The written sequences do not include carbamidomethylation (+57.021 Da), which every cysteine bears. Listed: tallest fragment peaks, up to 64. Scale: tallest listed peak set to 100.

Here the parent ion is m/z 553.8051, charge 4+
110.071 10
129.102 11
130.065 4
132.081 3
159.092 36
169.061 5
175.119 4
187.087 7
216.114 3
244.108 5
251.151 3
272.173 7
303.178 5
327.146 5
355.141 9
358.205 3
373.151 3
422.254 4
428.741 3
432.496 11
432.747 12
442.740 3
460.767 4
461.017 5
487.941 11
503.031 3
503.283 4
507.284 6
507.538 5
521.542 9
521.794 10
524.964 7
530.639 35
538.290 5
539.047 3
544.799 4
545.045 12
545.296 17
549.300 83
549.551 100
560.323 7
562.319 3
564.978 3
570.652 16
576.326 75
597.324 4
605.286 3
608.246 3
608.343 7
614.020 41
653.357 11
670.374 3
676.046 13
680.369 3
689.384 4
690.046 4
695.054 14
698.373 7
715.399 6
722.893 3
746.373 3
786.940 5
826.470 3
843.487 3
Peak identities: 549.551 prec-17(4+) | 549.300 prec-18(4+) | 576.326 y_13(3+) | 614.020 y_14(3+) | 159.092 W immonium | 530.639 y_12(3+) | 695.054 y_16(3+) | 676.046 y_15(3+) | 487.941 y_11(3+) | 653.357 y_10(2+) | 521.794 y_16(4+) isotope | 110.071 H immonium | 355.141 b_3-18 | 521.542 y_16(4+) | 272.173 y_2 | 698.373 y_5-17 | 560.323 y_8(2+) | 715.399 y_5 | 507.284 y_15(4+) | 244.108 GW internal | 169.061 b_2-18 | 786.940 y_12-17(2+) | 507.538 y_15(4+) isotope | 461.017 y_14(4+) isotope | 597.324 y_4-17 | 422.254 y_6(2+) | 175.119 y_1 | 460.767 y_14(4+) | 358.205 y_5(2+) | 216.114 GW-28 internal | 373.151 b_3 | 251.151 LH internal | 826.470 y_6-17 | 722.893 y_11-17(2+) | 605.286 b_5-18
Peptide call: EGWLHKRGEYIKTWRPR (very strong, 99%)
PTMs: none; Monoisotopic mass: 2211.1814 Da; Neutral mass: 2211.191 Da; Residues whose order the peaks leave open: G8-E9, Y10-I11, T13-R15

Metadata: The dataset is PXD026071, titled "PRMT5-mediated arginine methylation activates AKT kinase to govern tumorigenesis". This sample is of Homo sapiens origin. The sample: strain: HEK293T; material: cells; genotype: HA-AKT1 overexpression; time: 48 h post transfection; extract: HA immunoprecipitation, AKT1 gel band. Digest: trypsin. How were the spectra acquired? On Orbitrap Fusion Lumos, using HCD.